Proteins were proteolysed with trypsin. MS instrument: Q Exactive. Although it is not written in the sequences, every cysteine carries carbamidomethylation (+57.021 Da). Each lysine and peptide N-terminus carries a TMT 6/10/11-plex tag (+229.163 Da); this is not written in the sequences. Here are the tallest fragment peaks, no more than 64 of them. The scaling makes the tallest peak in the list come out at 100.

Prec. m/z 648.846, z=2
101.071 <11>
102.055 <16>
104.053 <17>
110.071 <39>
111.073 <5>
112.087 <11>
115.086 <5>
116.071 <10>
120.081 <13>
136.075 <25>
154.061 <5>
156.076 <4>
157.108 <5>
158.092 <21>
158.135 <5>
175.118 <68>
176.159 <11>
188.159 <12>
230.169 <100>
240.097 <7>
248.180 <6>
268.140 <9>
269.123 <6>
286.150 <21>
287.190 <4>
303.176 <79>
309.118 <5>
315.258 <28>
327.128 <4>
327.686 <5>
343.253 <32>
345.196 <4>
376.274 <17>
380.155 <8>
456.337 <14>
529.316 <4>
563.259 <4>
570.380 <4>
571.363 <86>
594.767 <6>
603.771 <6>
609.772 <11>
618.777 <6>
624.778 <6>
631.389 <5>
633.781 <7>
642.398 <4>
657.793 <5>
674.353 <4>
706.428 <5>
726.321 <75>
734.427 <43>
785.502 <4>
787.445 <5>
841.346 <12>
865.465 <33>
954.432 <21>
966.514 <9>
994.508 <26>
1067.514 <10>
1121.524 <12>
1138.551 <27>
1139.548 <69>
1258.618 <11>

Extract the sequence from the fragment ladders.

At charge 2+, a precursor m/z of 648.846 gives a neutral mass of 1295.677 Da.

Reading the y ions from the C-terminus, with water plus a proton (19.018) as the start:
y1 175.118: +156.100 = R
y2 303.176: +128.058 = Q
y4 563.259: +260.083 = a gap that may be E + M (this step gives no order)
y5 726.321: +163.062 = Y
y6 841.346: +115.025 = D
y7 954.432: +113.086 = L/I
Whole peptide (MH+) minus the last y ion: 342.25 = L/I with the terminal +229.16

The b series goes from the N-terminus, and its starting value is a proton (1.007):
b1 343.253: +342.246 = L/I with the terminal +229.16
b2 456.337: +113.084 = L/I
b3 571.363: +115.026 = D
b4 734.427: +163.064 = Y
b5 865.465: +131.038 = M
b6 994.508: +129.043 = E
Whole peptide (MH+, less water) minus the last b ion: 284.17 = a gap that may be Q + R (this step gives no order)

Match: ILDYMEQR, calculated mass 1295.675 Da. The ladders do not distinguish L from I.

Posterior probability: 99%
Explained peaks:
- 230.17: tag ion
- 571.36: b3
- 303.18: y2
- 726.32: y5
- 175.12: y1
- 734.43: b4
- 865.47: b5
- 343.25: b1
- 315.26: a1
- 994.51: b6
- 136.08: imm. Y
- 954.43: y7
- 286.15: y2-NH3
- 158.09: y1-NH3
- 104.05: imm. M
- 102.06: imm. E
- 456.34: b2
- 841.35: y6
- 112.09: imm. R-NH3
- 101.07: imm. Q
- 966.51: a6
- 706.43: a4
- 157.11: y1-H2O
- 563.26: y4